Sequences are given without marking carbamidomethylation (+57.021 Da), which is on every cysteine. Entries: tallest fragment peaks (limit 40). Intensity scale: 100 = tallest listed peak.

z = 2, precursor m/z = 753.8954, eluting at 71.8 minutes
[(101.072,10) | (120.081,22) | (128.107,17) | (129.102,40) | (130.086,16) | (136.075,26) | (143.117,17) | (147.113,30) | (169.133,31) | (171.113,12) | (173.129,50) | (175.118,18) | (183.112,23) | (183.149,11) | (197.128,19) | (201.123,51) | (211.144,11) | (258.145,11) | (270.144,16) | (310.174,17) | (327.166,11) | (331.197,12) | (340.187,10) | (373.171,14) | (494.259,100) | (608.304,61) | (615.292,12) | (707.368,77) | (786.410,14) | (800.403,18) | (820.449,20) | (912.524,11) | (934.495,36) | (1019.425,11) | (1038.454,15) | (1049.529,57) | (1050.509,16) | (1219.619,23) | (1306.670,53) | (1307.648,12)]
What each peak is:
147.113  y(1)
310.174  y(2)
494.259  y(4)
608.304  y(5)
707.368  y(6)
820.449  y(7)
934.495  y(8)
1049.529  y(9)
1219.619  y(11)
1306.670  y(12)
201.123  b(2)
800.403  b(8)
129.102  y(1)-H2O
130.086  y(1)-NH3
183.112  b(2)-H2O
270.144  b(3)-H2O
327.166  b(4)-H2O
173.129  a(2)
143.117  internal-GL-CO
171.113  internal-GL
258.145  internal-SGL
373.171  internal-SGLD
136.075  imm(Y)
Candidate: VTSGLDNLVNPSYK (very high)
Modified residues: none; Calculated monoisotopic mass: 1505.7726 Da; Mass error: +2.4 ppm; Matched intensity: 76%; Cleavages seen: 10 of 13

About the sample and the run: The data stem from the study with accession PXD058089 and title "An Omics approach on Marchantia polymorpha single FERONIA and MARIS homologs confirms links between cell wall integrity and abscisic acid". The sample is from Marchantia polymorpha. Recorded for this sample: run type: fraction series; material: thallus with rhizoids; pooled conditions: Tak-1, Tak-2, Mpfer-1, Mpmri-1; extract: strong cation exchange fractionation; fraction: SCX fraction 6. The digest was prepared with trypsin. Which instrument and fragmentation? Q Exactive Plus and HCD.